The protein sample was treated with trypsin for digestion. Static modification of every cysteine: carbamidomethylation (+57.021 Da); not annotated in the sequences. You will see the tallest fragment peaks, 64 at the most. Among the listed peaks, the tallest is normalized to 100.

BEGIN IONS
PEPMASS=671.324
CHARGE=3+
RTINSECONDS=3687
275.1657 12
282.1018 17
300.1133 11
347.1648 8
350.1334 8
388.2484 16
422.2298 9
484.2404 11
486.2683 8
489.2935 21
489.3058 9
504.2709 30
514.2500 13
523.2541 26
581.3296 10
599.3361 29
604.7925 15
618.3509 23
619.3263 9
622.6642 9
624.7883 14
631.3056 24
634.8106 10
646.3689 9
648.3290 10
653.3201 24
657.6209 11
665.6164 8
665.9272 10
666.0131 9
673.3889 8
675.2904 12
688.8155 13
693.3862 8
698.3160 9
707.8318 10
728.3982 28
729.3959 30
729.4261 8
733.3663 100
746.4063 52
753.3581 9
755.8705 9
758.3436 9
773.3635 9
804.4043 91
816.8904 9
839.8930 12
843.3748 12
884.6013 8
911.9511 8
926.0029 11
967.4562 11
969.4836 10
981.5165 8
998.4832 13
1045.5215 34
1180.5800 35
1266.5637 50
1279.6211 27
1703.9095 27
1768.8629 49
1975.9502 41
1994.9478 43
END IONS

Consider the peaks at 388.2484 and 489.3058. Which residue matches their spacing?
The observed gap, 101.0574, agrees with the residue mass of threonine (T), 101.0477.

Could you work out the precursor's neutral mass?
In daltons, 2010.950, from (m/z − 1.00728) × 3.

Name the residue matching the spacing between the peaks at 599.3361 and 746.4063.
The observed gap, 147.0702, agrees with the residue mass of phenylalanine (F), 147.0684.

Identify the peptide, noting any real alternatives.
EIKIDFPSDYADETLAGK
Confidence: almost certain
Other candidates: n/a

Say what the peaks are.
- 275.1657: y3
- 350.1334: internal-DYA
- 388.2484: y4
- 422.2298: b7++
- 484.2404: y9++
- 489.3058: y5
- 514.2500: b9-H2O++
- 523.2541: b9++
- 581.3296: b5-H2O
- 599.3361: b5
- 604.7925: b10++
- 618.3509: y6
- 624.7883: y12-H2O++
- 631.3056: b11-H2O++
- 688.8155: b12-H2O++
- 698.3160: y13-H2O++
- 728.3982: b6-H2O
- 729.3959: b6-NH3
- 733.3663: y7
- 746.4063: b6
- 753.3581: b13-H2O++
- 804.4043: y8
- 967.4562: y9
- 1045.5215: b9
- 1266.5637: y12
- 1279.6211: b11

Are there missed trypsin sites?
1 (after K3).